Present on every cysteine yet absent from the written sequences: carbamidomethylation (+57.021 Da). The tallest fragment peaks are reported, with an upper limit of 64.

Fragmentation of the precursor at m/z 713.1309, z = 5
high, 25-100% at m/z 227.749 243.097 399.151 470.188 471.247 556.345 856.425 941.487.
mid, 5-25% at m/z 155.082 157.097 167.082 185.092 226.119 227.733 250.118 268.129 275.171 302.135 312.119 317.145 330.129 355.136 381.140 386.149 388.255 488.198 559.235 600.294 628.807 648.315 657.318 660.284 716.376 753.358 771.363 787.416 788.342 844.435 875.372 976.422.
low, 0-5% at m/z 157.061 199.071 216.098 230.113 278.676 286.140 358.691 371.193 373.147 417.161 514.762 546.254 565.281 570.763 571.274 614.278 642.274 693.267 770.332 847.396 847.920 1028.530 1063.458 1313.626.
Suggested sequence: [+42.0106]-AESSAATQSPSVSSSSSGAEPSTLGGGGGSPGACPALGAK [very high]
Monoisotopic mass: 3560.6173 Da
Precursor mass error: +0.2 ppm
Fragment matches: 155.082 [int. PG], 157.097 [int. SP-CO], 167.082 [int. SP-H2O], 185.092 [int. SP], 216.098 [int. QS], 226.119 [int. PGA], 230.113 [int. TQ], 243.097 [b2+], 268.129 [int. PST-H2O], 275.171 [y3+], 278.676 [y6++], 286.140 [int. PST], 302.135 [a3+], 312.119 [b3-H2O+], 317.145 [int. TQS], 330.129 [b3+], 358.691 [y7++], 371.193 [int. SPSV], 386.149 [int. PGAC], 388.255 [y4+], 399.151 [b4-H2O+], 417.161 [b4+], 470.188 [b5-H2O+], 471.247 [y10++], 488.198 [b5+], 514.762 [y11++], 556.345 [y6+], 559.235 [b6+], 600.294 [y14++], 628.807 [y15++], 642.274 [b7-H2O+], 648.315 [y16-H2O++], 657.318 [y16++], 660.284 [b7+], 716.376 [y7+], 770.332 [b8-H2O+], 787.416 [y8+], 788.342 [b8+], 844.435 [y9+], 856.425 [y20++], 875.372 [b9+], 941.487 [y10+], 1313.626 [y16+]

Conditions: Protein cleavage by trypsin. Note that fragmentation was by HCD.